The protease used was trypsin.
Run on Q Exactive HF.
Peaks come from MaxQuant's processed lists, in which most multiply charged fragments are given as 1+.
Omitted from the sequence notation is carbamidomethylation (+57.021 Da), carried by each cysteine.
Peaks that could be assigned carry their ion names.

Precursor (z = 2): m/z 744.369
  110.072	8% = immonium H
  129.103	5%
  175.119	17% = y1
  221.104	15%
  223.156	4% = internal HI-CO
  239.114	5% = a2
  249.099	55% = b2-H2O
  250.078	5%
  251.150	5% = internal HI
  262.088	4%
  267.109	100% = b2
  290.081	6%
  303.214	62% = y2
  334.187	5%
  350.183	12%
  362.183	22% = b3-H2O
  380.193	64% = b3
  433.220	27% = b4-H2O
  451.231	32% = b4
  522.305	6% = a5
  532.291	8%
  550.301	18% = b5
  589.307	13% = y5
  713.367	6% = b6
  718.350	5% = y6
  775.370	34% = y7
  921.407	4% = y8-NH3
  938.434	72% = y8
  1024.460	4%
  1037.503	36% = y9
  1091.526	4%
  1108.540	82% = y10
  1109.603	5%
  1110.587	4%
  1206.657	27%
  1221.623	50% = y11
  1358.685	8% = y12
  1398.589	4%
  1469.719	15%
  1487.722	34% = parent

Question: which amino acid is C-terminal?
Arginine, i.e. R.

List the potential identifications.
1) EHIAVYGEGNDKR, secure, 99%

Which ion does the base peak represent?
At m/z 267.109: b2, corresponding to the first 2 residues (EH), charge 1+.

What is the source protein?
Glutamine synthetase (SMACR_06609, A0A8S8ZPY6), residues 284 to 296.

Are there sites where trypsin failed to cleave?
The number of missed sites is 1: after K12.

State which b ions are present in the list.
b2, b3, b4, b5 and b6.